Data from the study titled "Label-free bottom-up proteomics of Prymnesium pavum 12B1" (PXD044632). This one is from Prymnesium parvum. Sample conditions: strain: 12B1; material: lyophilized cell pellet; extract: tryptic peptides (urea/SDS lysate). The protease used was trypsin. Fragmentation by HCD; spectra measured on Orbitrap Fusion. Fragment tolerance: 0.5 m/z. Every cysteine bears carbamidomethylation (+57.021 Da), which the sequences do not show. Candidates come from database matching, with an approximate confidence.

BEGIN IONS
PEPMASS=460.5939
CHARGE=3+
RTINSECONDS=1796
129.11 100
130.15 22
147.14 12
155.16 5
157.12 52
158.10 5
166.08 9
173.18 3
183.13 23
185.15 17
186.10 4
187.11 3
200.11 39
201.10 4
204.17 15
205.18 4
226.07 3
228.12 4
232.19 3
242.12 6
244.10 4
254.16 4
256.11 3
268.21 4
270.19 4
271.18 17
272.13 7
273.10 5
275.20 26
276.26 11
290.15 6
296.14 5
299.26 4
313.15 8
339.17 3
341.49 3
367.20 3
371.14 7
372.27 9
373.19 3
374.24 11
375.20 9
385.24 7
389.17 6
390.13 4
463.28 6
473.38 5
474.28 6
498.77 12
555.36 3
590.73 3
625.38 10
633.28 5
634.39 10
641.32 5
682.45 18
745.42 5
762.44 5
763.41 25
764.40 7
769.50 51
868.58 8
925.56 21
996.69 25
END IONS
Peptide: AQAIAGVSGPRPAGK, probability 0.99
Modifications: none; Formula: C59H102N20O18; Intensity explained: 57%; Backbone bonds with an ion: 12 of 14; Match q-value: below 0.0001; Protein match: Nucleoside-diphosphate kinase (AB1Y20_013853, A0AB34IGK2); Taxon: Prymnesium parvum
Peaks accounted for:
- 129.11: y1-H2O
- 147.14: y1
- 183.13: b2-NH3
- 200.11: b2
- 204.17: y2
- 254.16: b3-NH3
- 271.18: b3
- 275.20: y3
- 313.15: y6^2+
- 367.20: b4-NH3
- 372.27: y4
- 385.24: y8^2+
- 463.28: y10^2+
- 498.77: y11^2+
- 555.36: y12^2+
- 625.38: y6
- 682.45: y7
- 769.50: y8
- 868.58: y9
- 925.56: y10
- 996.69: y11